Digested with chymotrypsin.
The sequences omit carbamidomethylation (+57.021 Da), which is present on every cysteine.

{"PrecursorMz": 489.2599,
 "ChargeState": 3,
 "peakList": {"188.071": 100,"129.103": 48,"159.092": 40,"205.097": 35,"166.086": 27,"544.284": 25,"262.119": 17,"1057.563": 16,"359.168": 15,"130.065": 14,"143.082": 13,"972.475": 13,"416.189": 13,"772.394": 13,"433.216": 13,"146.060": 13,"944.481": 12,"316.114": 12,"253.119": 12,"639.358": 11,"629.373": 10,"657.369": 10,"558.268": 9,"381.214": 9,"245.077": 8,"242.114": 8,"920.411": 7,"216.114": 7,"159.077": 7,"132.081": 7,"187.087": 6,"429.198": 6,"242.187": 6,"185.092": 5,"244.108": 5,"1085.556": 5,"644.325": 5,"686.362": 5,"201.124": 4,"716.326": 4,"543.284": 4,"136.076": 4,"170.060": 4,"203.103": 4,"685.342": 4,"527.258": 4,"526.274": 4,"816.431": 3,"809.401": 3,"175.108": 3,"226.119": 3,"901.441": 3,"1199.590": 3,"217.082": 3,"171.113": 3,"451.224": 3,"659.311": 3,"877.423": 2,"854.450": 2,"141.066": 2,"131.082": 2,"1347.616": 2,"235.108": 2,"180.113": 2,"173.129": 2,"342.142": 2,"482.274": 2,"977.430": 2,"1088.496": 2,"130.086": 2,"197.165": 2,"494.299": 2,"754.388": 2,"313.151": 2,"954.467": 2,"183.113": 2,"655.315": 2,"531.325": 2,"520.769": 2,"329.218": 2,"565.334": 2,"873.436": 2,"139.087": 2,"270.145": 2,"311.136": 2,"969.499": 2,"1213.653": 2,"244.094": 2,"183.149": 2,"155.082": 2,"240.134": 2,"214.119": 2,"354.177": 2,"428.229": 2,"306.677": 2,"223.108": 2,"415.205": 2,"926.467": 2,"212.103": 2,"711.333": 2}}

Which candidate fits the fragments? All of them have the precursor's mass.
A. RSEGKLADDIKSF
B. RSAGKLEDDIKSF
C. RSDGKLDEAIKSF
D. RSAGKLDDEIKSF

It's C: RSDGKLDEAIKSF. How many b and y ions does each candidate match? 8 for A, 8 for B, 17 for C and 8 for D.

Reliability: 99%
Peak annotations:
166.086 → y1
235.108 → y2-H2O
253.119 → y2
316.114 → internal-DEA
329.218 → internal-IKS
342.142 → b3-NH3
359.168 → b3
381.214 → y3
416.189 → b4
429.198 → internal-LDEA
451.224 → b8^2+
494.299 → y4
526.274 → b5-H2O
527.258 → b5-NH3
543.284 → b10^2+
544.284 → b5
565.334 → y5
629.373 → a6
639.358 → b6-H2O
657.369 → b6
754.388 → b7-H2O
772.394 → b7
809.401 → y7
901.441 → b8
944.481 → a9
954.467 → b9-H2O
972.475 → b9
1057.563 → a10
1085.556 → b10
1213.653 → b11